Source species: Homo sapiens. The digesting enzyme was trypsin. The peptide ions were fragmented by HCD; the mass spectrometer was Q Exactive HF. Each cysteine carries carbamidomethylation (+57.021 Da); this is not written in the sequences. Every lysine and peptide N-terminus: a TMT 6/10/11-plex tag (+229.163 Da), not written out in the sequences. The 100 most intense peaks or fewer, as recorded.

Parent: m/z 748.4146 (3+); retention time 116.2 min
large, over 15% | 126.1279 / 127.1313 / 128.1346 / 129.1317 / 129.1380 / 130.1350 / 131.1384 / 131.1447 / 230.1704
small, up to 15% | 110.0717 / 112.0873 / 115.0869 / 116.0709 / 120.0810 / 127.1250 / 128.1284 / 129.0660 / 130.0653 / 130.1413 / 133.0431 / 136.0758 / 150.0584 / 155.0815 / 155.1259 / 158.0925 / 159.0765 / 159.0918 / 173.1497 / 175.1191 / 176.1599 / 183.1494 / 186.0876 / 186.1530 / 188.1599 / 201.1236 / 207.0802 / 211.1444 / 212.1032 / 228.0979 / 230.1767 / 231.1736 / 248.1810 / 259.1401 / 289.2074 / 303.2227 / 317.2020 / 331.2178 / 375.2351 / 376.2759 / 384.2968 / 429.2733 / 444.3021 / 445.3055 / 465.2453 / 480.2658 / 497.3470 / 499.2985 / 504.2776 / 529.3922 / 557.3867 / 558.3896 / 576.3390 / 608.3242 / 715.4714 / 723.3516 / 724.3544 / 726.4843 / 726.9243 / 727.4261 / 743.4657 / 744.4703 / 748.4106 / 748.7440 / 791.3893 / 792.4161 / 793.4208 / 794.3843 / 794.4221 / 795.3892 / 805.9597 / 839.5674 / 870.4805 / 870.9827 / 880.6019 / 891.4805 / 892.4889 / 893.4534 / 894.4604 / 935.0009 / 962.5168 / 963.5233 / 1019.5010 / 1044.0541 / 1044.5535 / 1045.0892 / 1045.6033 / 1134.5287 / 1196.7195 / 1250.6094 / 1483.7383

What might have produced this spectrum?
1) TLLWPLRDLDTGEEVTR, probability 99%

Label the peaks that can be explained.
175.1191 y1
375.2351 y3
504.2776 y4
791.3893 y7
1019.5010 y9
1134.5287 y10
331.2178 b1
444.3021 b2
557.3867 b3
743.4657 b4
726.9243 b10++
805.9597 b12++
870.4805 b13++
935.0009 b14++
158.0925 y1-NH3
259.1401 y2-NH3
1483.7383 y13-NH3
303.2227 a1
529.3922 a3
715.4714 a4
748.4106 precursor+++
112.0873 immonium R-NH3
159.0918 immonium W
230.1704 cleaved tag
126.1279 reporter ion
127.1250 reporter ion
127.1313 reporter ion
128.1284 reporter ion
128.1346 reporter ion
129.1317 reporter ion
129.1380 reporter ion
130.1350 reporter ion
130.1413 reporter ion
131.1384 reporter ion
131.1447 reporter ion
231.1736 cleaved tag M+1
445.3055 b2 M+1
558.3896 b3 M+1
727.4261 b10++ M+1
744.4703 b4 M+1
748.7440 precursor+++ M+1
870.9827 b13++ M+1

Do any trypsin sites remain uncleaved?
Uncut after R7; total 1.

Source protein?
Tubulin--tyrosine ligase-like protein 12 (TTLL12, Q14166), residues 224 to 240.

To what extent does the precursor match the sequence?
Theory gives m/z 748.4126; the error is then +2.6 ppm.